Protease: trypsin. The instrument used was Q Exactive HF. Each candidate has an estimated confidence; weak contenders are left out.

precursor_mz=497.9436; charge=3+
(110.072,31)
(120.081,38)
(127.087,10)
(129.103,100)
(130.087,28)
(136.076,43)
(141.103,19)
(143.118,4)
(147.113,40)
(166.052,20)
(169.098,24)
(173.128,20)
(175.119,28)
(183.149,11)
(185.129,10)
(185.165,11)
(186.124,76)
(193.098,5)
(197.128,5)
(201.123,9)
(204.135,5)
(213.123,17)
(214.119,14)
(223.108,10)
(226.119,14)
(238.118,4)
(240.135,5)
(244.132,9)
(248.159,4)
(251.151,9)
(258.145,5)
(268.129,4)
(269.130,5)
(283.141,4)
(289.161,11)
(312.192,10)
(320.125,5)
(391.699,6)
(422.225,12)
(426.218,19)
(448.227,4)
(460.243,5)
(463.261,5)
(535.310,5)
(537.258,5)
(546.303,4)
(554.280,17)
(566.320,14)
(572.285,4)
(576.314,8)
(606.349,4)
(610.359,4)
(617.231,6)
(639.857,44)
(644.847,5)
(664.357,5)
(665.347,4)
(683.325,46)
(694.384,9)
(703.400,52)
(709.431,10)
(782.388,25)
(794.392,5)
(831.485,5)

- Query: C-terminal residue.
  Lysine [K].

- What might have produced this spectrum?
  NVFGDKKPAISSTK [99%]

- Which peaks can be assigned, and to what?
  147.113 is y1, 248.159 is y2, 422.225 is y4, 535.310 is y5, 606.349 is y6, 703.400 is y7, 566.320 is y11^2+, 639.857 is y12^2+, 214.119 is b2, 129.103 is y1-H2O, 130.087 is y1-NH3, 664.357 is b13-H2O^2+, 186.124 is a2, 320.125 is internal FGD, 120.081 is imm. F

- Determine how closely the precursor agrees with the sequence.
  -0.2 ppm, based on a calculated m/z of 497.9437.

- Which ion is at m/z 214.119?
  m/z 214.119 corresponds to b2, i.e. the first 2 residues (NV), charge 1+.

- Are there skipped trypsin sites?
  1 missed: after K6.

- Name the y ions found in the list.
  y1, y2, y4, y5, y6, y7, y11 and y12.